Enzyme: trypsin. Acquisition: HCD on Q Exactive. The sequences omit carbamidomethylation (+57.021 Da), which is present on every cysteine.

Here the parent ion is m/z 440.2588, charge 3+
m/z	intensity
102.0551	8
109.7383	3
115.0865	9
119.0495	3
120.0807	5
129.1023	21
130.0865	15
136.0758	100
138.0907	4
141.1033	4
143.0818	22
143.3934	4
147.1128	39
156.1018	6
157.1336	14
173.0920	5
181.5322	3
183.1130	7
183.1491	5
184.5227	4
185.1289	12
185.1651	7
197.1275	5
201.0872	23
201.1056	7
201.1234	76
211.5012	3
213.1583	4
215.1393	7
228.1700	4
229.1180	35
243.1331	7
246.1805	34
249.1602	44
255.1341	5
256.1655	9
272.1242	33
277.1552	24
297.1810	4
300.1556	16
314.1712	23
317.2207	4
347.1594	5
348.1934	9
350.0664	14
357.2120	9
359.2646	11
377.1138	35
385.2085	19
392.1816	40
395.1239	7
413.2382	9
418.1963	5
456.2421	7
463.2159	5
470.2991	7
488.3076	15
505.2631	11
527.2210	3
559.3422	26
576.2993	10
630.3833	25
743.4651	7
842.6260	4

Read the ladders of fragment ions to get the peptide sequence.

The 3+ precursor at m/z 440.2588 corresponds to a neutral mass of 1317.755 Da.

From the C-terminus, the y series, with water plus one proton (19.018) as its origin:
y1 147.1128: +128.0950 = K
y2 246.1805: +99.0677 = V
y3 359.2646: +113.0841 = L/I
y4 488.3076: +129.0430 = E
y5 559.3422: +71.0346 = A
y6 630.3833: +71.0411 = A
y7 743.4651: +113.0818 = L/I
Last y -> MH+ (whole peptide): 575.30 = residues left unassigned

b ladder as read from the N-terminus, with a proton (1.007) as the base:
b2 229.1180: +228.1107 = perhaps D + L/I, or E + V, or M + P (order unknown)
b3 392.1816: +163.0636 = Y
b4 505.2631: +113.0815 = L/I
b5 576.2993: +71.0362 = A

Putting the steps together: {228.1107}YLALAAELVK. This is not a full sequence. Any L could be I.

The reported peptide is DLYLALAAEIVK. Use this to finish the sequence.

- DL: calculated 228.111, observed 228.1107
The peptide's calculated mass is 1317.754 Da.

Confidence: secure
Matched peaks: 102.0551 is immonium E, 115.0865 is internal AA-CO, 129.1023 is y1-H2O, 130.0865 is y1-NH3, 136.0758 is immonium Y, 143.0818 is internal AA, 147.1128 is y1, 157.1336 is internal LA-CO, 173.0920 is internal AE-CO, 185.1289 is internal LA, 185.1651 is internal IV-CO, 201.0872 is internal AE, 201.1234 is a2, 213.1583 is internal IV, 215.1393 is internal EI-CO, 228.1700 is y2-H2O, 229.1180 is b2, 243.1331 is internal EI, 246.1805 is y2, 249.1602 is internal LY-CO, 256.1655 is internal ALA, 272.1242 is internal AAE, 277.1552 is internal LY, 314.1712 is internal AEI, 348.1934 is internal YLA, 359.2646 is y3, 385.2085 is internal LAAE, 392.1816 is b3, 413.2382 is internal AEIV, 470.2991 is y4-H2O, 488.3076 is y4, 505.2631 is b4, 559.3422 is y5, 576.2993 is b5, 630.3833 is y6, 743.4651 is y7